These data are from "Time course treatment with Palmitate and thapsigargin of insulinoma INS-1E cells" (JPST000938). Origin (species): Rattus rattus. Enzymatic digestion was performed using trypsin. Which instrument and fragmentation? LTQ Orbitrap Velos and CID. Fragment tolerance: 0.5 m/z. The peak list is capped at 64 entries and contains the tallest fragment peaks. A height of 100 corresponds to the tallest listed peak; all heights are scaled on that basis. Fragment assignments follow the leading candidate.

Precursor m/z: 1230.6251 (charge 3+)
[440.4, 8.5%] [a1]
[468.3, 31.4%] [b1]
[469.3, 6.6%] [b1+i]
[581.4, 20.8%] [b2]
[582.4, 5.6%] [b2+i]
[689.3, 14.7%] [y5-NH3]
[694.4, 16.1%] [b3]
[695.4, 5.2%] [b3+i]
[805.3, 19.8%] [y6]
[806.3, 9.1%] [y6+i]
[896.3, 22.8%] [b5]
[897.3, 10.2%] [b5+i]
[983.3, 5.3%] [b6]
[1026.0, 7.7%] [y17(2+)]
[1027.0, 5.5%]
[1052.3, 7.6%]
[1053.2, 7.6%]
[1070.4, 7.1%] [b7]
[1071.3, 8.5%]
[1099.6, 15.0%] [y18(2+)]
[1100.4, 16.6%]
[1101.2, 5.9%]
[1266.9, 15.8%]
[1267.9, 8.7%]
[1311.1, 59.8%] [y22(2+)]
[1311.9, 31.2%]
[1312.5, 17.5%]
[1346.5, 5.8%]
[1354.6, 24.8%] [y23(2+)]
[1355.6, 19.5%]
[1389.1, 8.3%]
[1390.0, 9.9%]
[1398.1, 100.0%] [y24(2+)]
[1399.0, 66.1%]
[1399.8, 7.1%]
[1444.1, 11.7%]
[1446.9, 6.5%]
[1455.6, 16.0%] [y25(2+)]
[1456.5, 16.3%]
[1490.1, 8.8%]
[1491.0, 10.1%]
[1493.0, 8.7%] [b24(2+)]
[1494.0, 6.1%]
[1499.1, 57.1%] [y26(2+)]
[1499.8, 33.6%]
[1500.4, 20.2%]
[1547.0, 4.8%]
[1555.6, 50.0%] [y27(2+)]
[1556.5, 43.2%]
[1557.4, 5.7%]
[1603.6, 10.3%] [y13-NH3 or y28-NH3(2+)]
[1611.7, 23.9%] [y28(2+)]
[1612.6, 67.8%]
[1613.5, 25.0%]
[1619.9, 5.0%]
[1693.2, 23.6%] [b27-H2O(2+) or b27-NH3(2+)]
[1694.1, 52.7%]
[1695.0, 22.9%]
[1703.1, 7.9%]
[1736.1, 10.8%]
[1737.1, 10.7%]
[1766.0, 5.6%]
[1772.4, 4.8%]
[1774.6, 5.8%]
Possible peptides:
1. (itraq8)-YILSDSSPVPEFPVAYLTSENRDVW(diox)AELR, probability 0.35